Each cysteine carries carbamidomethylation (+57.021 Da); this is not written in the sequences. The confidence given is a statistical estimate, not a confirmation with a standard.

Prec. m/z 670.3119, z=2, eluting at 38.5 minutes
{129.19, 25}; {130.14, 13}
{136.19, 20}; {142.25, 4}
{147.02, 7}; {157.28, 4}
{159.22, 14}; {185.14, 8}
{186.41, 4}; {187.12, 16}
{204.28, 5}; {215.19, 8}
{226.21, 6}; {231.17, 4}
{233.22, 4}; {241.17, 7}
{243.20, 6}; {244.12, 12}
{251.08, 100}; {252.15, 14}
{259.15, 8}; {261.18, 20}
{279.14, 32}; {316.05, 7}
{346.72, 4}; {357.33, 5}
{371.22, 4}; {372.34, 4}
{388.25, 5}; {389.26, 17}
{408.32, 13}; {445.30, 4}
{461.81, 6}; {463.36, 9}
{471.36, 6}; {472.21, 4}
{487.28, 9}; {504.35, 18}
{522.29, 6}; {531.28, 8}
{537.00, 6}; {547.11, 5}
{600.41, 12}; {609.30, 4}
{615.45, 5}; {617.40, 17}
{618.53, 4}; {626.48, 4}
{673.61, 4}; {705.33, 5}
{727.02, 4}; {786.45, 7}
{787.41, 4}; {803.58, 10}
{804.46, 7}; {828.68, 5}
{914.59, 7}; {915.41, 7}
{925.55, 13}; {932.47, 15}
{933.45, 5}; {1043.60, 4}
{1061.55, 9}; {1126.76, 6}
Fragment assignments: 251.08 = a2; 279.14 = b2; 129.19 = y1-H2O; 261.18 = y2; 136.19 = Y immonium; 504.35 = y4; 389.26 = y3; 617.40 = y5; 932.47 = y7; 159.22 = W immonium; 408.32 = b3; 244.12 = y2-NH3; 600.41 = y5-NH3; 803.58 = y6; 487.28 = y4-NH3; 1061.55 = y8; 915.41 = y7-NH3; 786.45 = y6-NH3; 147.02 = y1; 914.59 = y7-H2O; 243.20 = y2-H2O; 705.33 = b5-H2O; 618.53 = y5 13C; 372.34 = y3-NH3; 371.22 = y3-H2O; 1043.60 = y8-H2O
ID: DYEEWLDKNK
ID confidence: 99%
Other contenders: none
Elemental formula: C60H86N14O21 | Matched intensity: 62% | Cleavages seen: 8 of 9 | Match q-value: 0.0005 | Observed mass: 1338.609 Da

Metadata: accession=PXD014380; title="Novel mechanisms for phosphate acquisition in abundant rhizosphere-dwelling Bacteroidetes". Organism: Flavobacterium sp. 316. Sample details: strain: DSM2064 (UW101); treatment: phosphate replete; dose: 1.4 mM KH2PO4; medium: Minimal A medium with glucose. The digestion used trypsin. Acquisition instrument: Orbitrap Fusion ETD. Low-resolution MS/MS; allow 0.5 m/z on fragment masses.